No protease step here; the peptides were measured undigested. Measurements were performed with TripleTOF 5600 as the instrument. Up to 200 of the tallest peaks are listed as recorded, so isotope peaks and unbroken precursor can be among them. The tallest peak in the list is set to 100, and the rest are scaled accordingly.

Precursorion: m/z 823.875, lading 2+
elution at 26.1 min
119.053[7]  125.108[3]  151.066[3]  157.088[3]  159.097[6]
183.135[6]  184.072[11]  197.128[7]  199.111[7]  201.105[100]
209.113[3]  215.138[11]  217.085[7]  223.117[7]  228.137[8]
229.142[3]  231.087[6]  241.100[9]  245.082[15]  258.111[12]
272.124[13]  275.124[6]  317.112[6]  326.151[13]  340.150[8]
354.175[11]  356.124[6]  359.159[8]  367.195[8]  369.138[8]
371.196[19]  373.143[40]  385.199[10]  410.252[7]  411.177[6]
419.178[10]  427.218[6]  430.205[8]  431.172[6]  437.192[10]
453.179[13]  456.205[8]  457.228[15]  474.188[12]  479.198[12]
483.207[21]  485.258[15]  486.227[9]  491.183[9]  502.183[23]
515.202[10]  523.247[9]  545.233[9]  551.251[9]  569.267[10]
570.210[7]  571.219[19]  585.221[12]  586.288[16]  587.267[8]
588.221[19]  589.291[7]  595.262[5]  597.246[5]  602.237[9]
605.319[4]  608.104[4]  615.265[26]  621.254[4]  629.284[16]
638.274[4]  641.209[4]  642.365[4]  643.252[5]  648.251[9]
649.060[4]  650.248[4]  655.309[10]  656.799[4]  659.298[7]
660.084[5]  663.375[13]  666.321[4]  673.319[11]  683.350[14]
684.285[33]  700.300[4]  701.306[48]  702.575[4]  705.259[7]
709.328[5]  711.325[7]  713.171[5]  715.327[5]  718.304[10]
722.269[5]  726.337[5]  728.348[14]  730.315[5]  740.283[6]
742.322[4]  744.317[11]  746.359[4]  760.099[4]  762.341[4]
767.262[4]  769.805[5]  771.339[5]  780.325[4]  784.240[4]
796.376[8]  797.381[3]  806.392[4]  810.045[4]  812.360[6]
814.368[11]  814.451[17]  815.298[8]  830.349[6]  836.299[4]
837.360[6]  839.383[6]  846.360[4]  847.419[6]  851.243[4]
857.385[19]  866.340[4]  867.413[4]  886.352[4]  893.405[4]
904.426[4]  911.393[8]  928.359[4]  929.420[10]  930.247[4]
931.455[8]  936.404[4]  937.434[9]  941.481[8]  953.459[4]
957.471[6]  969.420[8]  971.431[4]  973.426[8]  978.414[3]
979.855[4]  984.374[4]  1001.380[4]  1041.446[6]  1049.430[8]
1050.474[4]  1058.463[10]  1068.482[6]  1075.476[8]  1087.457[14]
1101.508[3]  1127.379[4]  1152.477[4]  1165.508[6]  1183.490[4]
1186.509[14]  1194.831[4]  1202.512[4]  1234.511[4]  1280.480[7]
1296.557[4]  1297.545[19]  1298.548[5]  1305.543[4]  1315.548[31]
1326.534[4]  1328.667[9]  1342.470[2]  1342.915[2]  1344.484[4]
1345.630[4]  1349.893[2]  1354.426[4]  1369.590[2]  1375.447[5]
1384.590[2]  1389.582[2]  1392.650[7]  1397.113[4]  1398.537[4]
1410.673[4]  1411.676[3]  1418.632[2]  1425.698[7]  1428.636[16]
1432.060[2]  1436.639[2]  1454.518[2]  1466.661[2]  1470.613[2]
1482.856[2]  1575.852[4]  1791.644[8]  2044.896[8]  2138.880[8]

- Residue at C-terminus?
  A (alanine).

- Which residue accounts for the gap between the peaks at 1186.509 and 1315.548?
  Difference 129.039, in line with glutamate (E) (residue mass 129.043).

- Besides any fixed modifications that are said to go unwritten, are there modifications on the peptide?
  Modifications to report: none.

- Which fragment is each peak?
  589.291 → y5+
1418.632 → y13+
602.237 → b6+
701.306 → b7+
929.420 → b9+
1058.463 → b10+
1186.509 → b11+
1315.548 → b12+
1428.636 → b13+
700.300 → y6-H2O+
585.221 → b6-NH3+
684.285 → b7-NH3+
796.376 → b8-H2O+
911.393 → b9-H2O+
1041.446 → b10-NH3+
1297.545 → b12-H2O+
797.381 → b8-H2O+ isotope
1298.548 → b12-H2O+ isotope

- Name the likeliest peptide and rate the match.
  DINSDGVLDEQELEA (prob. 0.99)